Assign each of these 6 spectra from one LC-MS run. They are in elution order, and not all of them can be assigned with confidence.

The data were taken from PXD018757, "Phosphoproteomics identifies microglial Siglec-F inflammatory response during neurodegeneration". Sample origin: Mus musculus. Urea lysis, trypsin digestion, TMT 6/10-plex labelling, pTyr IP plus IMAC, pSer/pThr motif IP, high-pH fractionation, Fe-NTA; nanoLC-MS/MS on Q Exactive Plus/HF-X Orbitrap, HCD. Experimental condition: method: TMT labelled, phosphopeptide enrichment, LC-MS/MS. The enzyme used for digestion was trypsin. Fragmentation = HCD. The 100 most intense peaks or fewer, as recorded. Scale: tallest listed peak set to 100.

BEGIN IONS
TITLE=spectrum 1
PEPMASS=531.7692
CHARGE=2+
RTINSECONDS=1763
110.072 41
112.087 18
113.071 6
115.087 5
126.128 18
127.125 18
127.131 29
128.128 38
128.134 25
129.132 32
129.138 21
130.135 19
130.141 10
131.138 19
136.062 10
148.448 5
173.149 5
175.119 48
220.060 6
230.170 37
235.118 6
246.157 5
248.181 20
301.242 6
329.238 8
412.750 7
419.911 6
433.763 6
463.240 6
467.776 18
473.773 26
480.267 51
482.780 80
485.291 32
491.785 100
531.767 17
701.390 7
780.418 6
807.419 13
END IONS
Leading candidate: [TMT6plex]-VSS[Phospho]PHAR
Estimated confidence: 80%
Close rivals: [TMT6plex]-VS[Phospho]SPHAR (15%)
The peaks do not settle the modification site.
Interpreted peaks for the first candidate: y1 +R 175.119; y2 +A 246.157; y4 +PH 480.267; b1 +[TMT6plex]-V 329.238; y4-17 463.240; b3-98 485.291; a1 301.242; p-98^2+ 482.780; p^2+ 531.767; int PH 235.118; imm. H 110.072; imm. R-17 112.087; cleaved tag 230.170; reporter ion 126.128; reporter ion 127.125; reporter ion 127.131; reporter ion 128.128; reporter ion 128.134; reporter ion 129.132; reporter ion 129.138; reporter ion 130.135; reporter ion 130.141; reporter ion 131.138

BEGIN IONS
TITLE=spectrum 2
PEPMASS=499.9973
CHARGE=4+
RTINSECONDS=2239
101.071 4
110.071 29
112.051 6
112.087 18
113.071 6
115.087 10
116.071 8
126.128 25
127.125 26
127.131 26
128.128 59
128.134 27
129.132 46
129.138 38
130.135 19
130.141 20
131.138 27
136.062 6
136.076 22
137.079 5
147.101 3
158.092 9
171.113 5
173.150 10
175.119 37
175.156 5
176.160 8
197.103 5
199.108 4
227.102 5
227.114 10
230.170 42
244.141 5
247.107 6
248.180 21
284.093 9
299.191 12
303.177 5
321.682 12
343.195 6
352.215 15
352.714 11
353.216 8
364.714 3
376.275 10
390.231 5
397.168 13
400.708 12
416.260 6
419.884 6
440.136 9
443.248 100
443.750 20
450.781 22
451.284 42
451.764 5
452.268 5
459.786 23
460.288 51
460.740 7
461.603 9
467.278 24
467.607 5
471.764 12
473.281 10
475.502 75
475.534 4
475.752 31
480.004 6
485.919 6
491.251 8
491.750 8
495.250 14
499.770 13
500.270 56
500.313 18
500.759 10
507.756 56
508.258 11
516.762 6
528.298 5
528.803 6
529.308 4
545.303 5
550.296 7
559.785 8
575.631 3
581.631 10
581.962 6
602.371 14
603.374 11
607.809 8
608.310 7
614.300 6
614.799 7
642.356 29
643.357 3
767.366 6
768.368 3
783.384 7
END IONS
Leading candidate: [TMT6plex]-TES[Phospho]RDVDSRPEIQR
Estimated confidence: 95%
Close rivals: -
Explained intensity: 52%
Interpreted peaks: y1 +R 175.119; y2 +Q 303.177; y3 +I 416.260; y4 +E 545.303; y5 +P 642.356; y5^2+ 321.682; y7^2+ +SR 443.248; y9^2+ +VD 550.296; y10^2+ +D 607.809; y1-17 158.092; b4-98^2+ 343.195; b5-98^2+ 400.708; b7-98^2+ 507.756; p-98^4+ 475.502; imm. Q 101.071; imm. R-17 112.087; cleaved tag 230.170; reporter ion 126.128; reporter ion 127.125; reporter ion 127.131; reporter ion 128.128; reporter ion 128.134; reporter ion 129.132; reporter ion 129.138; reporter ion 130.135; reporter ion 130.141; reporter ion 131.138; y7^2+ isotope 443.750; p-98^4+ isotope 475.752; b7-98^2+ isotope 508.258; y10^2+ isotope 608.310; y5 isotope 643.357

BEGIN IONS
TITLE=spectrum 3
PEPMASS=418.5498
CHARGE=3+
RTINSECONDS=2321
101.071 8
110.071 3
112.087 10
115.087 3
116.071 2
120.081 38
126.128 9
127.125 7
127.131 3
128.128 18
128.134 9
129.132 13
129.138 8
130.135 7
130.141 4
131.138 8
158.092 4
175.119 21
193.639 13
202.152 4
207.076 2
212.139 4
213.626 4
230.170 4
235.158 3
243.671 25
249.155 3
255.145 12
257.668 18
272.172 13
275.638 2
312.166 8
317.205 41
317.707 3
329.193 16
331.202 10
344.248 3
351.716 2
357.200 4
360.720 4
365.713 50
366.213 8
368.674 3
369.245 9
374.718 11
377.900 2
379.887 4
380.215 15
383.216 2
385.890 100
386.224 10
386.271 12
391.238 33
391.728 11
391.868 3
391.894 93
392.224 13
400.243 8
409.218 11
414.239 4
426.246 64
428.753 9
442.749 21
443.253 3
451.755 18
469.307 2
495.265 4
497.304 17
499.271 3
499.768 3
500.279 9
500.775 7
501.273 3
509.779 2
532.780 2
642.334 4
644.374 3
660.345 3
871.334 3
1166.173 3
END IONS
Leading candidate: [TMT6plex]-RQFS[Phospho]PGPR
Estimated confidence: 99%
Close rivals: -
Explained intensity: 60%
Interpreted peaks: y1 +R 175.119; y2 +P 272.172; y3 +G 329.193; y4 +P 426.246; y4^2+ 213.626; b1 +[TMT6plex]-R 386.271; b1^2+ 193.639; b2^2+ +Q 257.668; b3^2+ +F 331.202; y1-17 158.092; y2-17 255.145; y3-17 312.166; y4-17 409.218; y5-98 495.265; y6-98 642.334; b2-17 497.304; b2-17^2+ 249.155; b3-17 644.374; b4-98^2+ 365.713; b5-98^2+ 414.239; b6-98^2+ 442.749; p-98^3+ 385.890; imm. Q 101.071; imm. R-17 112.087; imm. F 120.081; cleaved tag 230.170; reporter ion 126.128; reporter ion 127.125; reporter ion 127.131; reporter ion 128.128; reporter ion 128.134; reporter ion 129.132; reporter ion 129.138; reporter ion 130.135; reporter ion 130.141; reporter ion 131.138; b4-98^2+ isotope 366.213; p-98^3+ isotope 386.224; b6-98^2+ isotope 443.253

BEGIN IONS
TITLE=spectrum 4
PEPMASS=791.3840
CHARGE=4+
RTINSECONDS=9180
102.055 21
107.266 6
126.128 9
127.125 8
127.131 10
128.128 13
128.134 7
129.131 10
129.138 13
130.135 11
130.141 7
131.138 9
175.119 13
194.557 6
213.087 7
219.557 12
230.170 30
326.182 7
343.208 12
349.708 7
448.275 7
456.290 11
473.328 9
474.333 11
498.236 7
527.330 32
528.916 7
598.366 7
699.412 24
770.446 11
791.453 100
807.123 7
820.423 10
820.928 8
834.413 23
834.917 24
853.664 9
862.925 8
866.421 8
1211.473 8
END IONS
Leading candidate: [TMT6plex]-AFYGS[Phospho]EEDEAK[TMT6plex]GPGSEEAATAALPAR
Estimated confidence: 90%
Close rivals: -
Explained intensity: 61%
Interpreted peaks: y1 +R 175.119; y3 +PA 343.208; y4 +L 456.290; y5 +A 527.330; y6 +A 598.366; y7 +T 699.412; y8 +A 770.446; b2 +[TMT6plex]-AF 448.275; y3-17 326.182; b6-98 866.421; b11-98^2+ 834.413; b12-98^2+ 862.925; imm. E 102.055; cleaved tag 230.170; reporter ion 126.128; reporter ion 127.125; reporter ion 127.131; reporter ion 128.128; reporter ion 128.134; reporter ion 129.131; reporter ion 129.138; reporter ion 130.135; reporter ion 130.141; reporter ion 131.138; b11-98^2+ isotope 834.917

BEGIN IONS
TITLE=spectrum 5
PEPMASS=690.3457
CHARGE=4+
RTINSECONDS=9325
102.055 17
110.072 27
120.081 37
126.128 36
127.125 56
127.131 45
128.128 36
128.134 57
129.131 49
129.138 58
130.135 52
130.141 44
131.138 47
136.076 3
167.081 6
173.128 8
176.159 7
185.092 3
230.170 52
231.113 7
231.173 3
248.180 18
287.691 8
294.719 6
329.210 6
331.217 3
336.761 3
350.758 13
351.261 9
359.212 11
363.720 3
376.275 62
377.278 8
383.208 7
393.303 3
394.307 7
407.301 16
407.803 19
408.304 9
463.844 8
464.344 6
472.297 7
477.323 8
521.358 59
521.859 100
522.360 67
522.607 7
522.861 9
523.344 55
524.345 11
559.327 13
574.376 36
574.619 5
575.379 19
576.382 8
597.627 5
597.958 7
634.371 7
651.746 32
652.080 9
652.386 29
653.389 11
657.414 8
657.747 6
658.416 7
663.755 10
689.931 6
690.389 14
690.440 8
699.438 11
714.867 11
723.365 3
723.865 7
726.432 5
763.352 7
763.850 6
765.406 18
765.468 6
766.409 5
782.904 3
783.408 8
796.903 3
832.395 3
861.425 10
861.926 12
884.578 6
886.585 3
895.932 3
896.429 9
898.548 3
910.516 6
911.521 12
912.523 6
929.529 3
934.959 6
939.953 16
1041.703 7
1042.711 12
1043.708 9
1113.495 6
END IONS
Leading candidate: [TMT6plex]-ELSHS[Phospho]PPRENSFESSLEFK[TMT6plex]
Estimated confidence: 98%
Close rivals: -
Explained intensity: 55%
Interpreted peaks: y1 +K[TMT6plex] 376.275; y2 +F 523.344; y3 +E 652.386; y4 +L 765.468; b1 +[TMT6plex]-E 359.212; b2 +L 472.297; b3 +S 559.327; y3-18 634.371; b5-98 765.406; b5-98^2+ 383.208; b11-98^2+ 723.365; b11-18^2+ 763.352; b12-98^2+ 796.903; b13-98^2+ 861.425; a1 331.217; imm. E 102.055; imm. H 110.072; imm. F 120.081; cleaved tag 230.170; reporter ion 126.128; reporter ion 127.125; reporter ion 127.131; reporter ion 128.128; reporter ion 128.134; reporter ion 129.131; reporter ion 129.138; reporter ion 130.135; reporter ion 130.141; reporter ion 131.138; cleaved tag isotope 231.173; y1 isotope 377.278; y2 isotope 524.345; y3 isotope 653.389; b11-18^2+ isotope 763.850; b5-98 isotope 766.409; b13-98^2+ isotope 861.926

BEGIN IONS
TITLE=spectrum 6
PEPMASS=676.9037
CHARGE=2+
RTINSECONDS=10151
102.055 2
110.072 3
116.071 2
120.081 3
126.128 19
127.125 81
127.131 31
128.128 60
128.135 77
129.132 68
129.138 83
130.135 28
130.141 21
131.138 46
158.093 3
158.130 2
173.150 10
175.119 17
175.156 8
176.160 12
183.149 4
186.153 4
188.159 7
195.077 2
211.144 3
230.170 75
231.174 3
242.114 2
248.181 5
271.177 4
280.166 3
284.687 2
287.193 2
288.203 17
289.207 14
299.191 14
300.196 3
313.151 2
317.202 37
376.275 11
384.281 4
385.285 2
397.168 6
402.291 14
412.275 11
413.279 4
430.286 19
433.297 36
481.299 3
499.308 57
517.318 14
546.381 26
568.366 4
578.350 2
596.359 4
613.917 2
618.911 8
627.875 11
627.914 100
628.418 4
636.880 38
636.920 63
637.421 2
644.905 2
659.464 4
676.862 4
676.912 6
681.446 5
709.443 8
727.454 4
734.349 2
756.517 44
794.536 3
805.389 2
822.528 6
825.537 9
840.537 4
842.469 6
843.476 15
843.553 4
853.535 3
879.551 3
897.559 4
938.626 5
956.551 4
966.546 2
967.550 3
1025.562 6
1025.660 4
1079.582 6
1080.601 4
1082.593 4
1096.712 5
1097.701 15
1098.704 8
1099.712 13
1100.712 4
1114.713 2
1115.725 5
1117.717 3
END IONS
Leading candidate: [TMT6plex]-SLS[Phospho]PIIGK[TMT6plex]
Estimated confidence: 98%
Close rivals: -
Explained intensity: 69%
Interpreted peaks: y1 +K[TMT6plex] 376.275; y2 +G 433.297; y3 +I 546.381; y4 +I 659.464; y5 +P 756.517; b1 +[TMT6plex]-S 317.202; b2 +L 430.286; y6-98 825.537; y7-98 938.626; b2-18 412.275; b3-98 499.308; b4-98 596.359; b5-98 709.443; b6-98 822.528; b7-98 879.551; a2 402.291; p-98^2+ 627.914; int PI-28 183.149; int PI 211.144; cleaved tag 230.170; reporter ion 126.128; reporter ion 127.125; reporter ion 127.131; reporter ion 128.128; reporter ion 128.135; reporter ion 129.132; reporter ion 129.138; reporter ion 130.135; reporter ion 130.141; reporter ion 131.138; cleaved tag isotope 231.174; b2-18 isotope 413.279; p-98^2+ isotope 628.418